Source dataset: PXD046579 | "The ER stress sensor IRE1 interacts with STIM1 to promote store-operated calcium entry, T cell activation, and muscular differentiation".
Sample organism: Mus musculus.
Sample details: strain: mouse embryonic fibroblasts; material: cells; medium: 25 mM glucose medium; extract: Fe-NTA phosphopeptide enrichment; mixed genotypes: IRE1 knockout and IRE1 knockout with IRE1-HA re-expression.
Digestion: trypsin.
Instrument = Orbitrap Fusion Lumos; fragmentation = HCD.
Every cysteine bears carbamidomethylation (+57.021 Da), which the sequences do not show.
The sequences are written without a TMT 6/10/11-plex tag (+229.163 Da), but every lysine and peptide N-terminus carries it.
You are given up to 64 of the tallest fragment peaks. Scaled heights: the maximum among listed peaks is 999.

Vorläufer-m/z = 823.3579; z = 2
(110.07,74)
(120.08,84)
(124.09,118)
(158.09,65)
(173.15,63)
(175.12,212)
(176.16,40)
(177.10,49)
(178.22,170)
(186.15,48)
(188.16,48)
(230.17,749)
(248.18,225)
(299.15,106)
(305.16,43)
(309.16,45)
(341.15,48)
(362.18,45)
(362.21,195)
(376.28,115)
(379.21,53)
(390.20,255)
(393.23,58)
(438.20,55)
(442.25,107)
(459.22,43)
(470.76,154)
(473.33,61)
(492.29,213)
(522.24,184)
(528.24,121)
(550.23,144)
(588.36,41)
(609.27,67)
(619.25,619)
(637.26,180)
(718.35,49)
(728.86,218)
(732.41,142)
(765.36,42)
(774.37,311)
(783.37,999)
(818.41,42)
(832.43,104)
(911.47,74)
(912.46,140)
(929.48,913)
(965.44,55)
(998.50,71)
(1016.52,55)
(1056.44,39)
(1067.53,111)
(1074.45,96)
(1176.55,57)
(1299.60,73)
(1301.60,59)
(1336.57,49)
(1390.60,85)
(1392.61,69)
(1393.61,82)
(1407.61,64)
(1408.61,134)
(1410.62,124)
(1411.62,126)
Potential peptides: {"CCS[+79.9663]PPNELGFR": 0.99}
Modified residues: phosphorylation on S3; Share of listed intensity explained: 51%; Bonds covered: 7 of 10; Protein match: Histone-lysine N-methyltransferase SETD2 (Setd2, E9Q5F9)
Ions assigned:
(110.07,74) (none)
(120.08,84) (imm(F))
(124.09,118) (none)
(158.09,65) (y1-NH3)
(173.15,63) (none)
(175.12,212) (y1)
(176.16,40) (none)
(177.10,49) (none)
(178.22,170) (none)
(186.15,48) (none)
(188.16,48) (none)
(230.17,749) (cleaved tag)
(248.18,225) (none)
(299.15,106) (none)
(305.16,43) (y2-NH3)
(309.16,45) (int. PPN)
(341.15,48) (int. PNE)
(362.18,45) (y3-NH3)
(362.21,195) (a1)
(376.28,115) (none)
(379.21,53) (y3)
(390.20,255) (b1)
(393.23,58) (none)
(438.20,55) (int. PPNE)
(442.25,107) (none)
(459.22,43) (none)
(470.76,154) (none)
(473.33,61) (none)
(492.29,213) (y4)
(522.24,184) (a2)
(528.24,121) (none)
(550.23,144) (b2)
(588.36,41) (none)
(609.27,67) (none)
(619.25,619) (b3-H3PO4)
(637.26,180) (none)
(718.35,49) (y6-NH3)
(728.86,218) (none)
(732.41,142) (none)
(765.36,42) (none)
(774.37,311) (p-H3PO4++)
(783.37,999) (none)
(818.41,42) (none)
(832.43,104) (y7)
(911.47,74) (y8-H2O)
(912.46,140) (y8-NH3)
(929.48,913) (y8)
(965.44,55) (none)
(998.50,71) (y9-H3PO4)
(1016.52,55) (none)
(1056.44,39) (b7-H3PO4)
(1067.53,111) (none)
(1074.45,96) (none)
(1176.55,57) (none)
(1299.60,73) (none)
(1301.60,59) (none)
(1336.57,49) (none)
(1390.60,85) (none)
(1392.61,69) (none)
(1393.61,82) (none)
(1407.61,64) (none)
(1408.61,134) (none)
(1410.62,124) (none)
(1411.62,126) (none)